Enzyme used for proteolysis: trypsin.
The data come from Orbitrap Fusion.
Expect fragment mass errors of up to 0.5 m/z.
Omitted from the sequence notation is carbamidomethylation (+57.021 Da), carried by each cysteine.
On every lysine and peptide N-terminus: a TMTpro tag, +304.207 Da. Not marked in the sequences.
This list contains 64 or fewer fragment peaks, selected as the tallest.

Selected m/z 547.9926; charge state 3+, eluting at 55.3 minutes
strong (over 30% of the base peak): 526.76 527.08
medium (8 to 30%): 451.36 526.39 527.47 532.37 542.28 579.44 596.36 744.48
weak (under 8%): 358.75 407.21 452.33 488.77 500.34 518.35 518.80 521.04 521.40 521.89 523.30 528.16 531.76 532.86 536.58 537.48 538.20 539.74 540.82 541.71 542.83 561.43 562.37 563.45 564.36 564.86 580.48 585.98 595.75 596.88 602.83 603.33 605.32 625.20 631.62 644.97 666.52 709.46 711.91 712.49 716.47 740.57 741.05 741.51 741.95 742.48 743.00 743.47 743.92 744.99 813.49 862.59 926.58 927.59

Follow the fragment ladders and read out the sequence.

From precursor m/z 547.9926 and charge 3+, the neutral mass comes to 1640.956 Da.

y series, reading in from the C-terminus, initial value water plus a proton (19.018):
y1 451.36: +432.34 = K(+304.21)
y2 579.44: +128.08 = Q
y3 716.47: +137.03 = H
The gap from the last y ion to the whole peptide (MH+) is 925.49, which corresponds to a gap of unknown composition

b ladder from the N-terminus, baseline proton = 1.007:
b 666.52: +665.51 = a gap of unknown composition
b 813.49: +146.97 = a mass that would fit F, or M(+15.99)
b 926.58: +113.09 = L/I
Beyond the last b ion, up to the whole peptide (MH+, less water): 697.37 = a gap of unknown composition

Putting the steps together: [665.51][146.97]LHQK. This is not a full sequence. Any L could be I.

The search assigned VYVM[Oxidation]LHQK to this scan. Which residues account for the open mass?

[TMTpro]-VYV accounts for the 665.51 gap (calc. 665.407).
M[Oxidation] accounts for the 146.97 gap (calc. 147.035).
Its calculated mass is 1640.957 Da, and the precursor gives 1640.956.

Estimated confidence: confident
Interpreted peaks: 451.36 y1 +K; 579.44 y2 +Q; 716.47 y3 +H; 666.52 b3 +VYV; 813.49 b4 +M[Oxidation]; 926.58 b5 +L; 532.37 b6^2 +H; 596.36 b7^2 +Q; 542.28 precursor-H2O^3; 452.33 y1 isotope; 580.48 y2 isotope; 927.59 b5 isotope